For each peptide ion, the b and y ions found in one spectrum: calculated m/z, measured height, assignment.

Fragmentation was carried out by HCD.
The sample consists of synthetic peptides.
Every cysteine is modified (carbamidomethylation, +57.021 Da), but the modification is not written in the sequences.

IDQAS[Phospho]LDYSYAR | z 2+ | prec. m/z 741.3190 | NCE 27
175.12	23% <y1>
229.12	34% <b2>
246.16	20% <y2>
357.18	53% <b3>
409.22	21% <y3>
428.21	22% <b4>
496.25	61% <y4>
627.26	28% <y10++>
659.31	80% <y5>
684.78	8% <y11++>
774.34	100% <y6>
823.32	8% <b7>
887.43	44% <y7>
1054.42	53% <y8>
1125.46	23% <y9>
1236.48	12% <b10>
1368.55	14% <y11>

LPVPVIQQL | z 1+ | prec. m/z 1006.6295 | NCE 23
260.16	1% <y2>
310.21	5% <b3>
388.22	4% <y3>
407.27	2% <b4>
501.30	3% <y4>
506.33	18% <b5>
619.42	28% <b6>
697.42	100% <y6>
747.48	25% <b7>
796.49	5% <y7>
875.53	28% <b8>
893.55	5% <y8>

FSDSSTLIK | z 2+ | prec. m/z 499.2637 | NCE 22
147.11	13% <y1>
235.11	46% <b2>
260.20	5% <y2>
350.13	10% <b3>
373.28	2% <y3>
425.73	3% <y8++>
437.17	3% <b4>
474.33	4% <y4>
561.36	11% <y5>
648.39	29% <y6>
738.33	3% <b7>
763.42	100% <y7>
850.45	77% <y8>

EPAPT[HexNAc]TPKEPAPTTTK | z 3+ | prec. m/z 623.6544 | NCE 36
147.11	22% <y1>
175.11	2% <y3++>
227.10	4% <b2>
248.16	32% <y2>
274.16	2% <y5++>
298.14	1% <b3>
349.21	24% <y3>
358.20	1% <y7++>
450.26	10% <y4>
535.30	8% <y10++>
547.31	73% <y5>
585.82	11% <y11++>
618.35	9% <y6>
715.40	75% <y7>
786.41	3% <y13++>
844.44	16% <y8>
972.54	8% <y9>
1069.59	100% <y10>
1170.64	13% <y11>

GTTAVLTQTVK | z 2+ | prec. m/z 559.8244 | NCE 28
147.11	9% <y1>
159.08	8% <b2>
246.18	4% <y2>
260.12	5% <b3>
331.16	18% <b4>
347.23	8% <y3>
394.75	1% <y7++>
430.23	10% <b5>
475.29	9% <y4>
480.79	2% <y9++>
543.31	5% <b6>
576.34	47% <y5>
689.42	100% <y6>
788.49	82% <y7>
859.52	37% <y8>
960.57	17% <y9>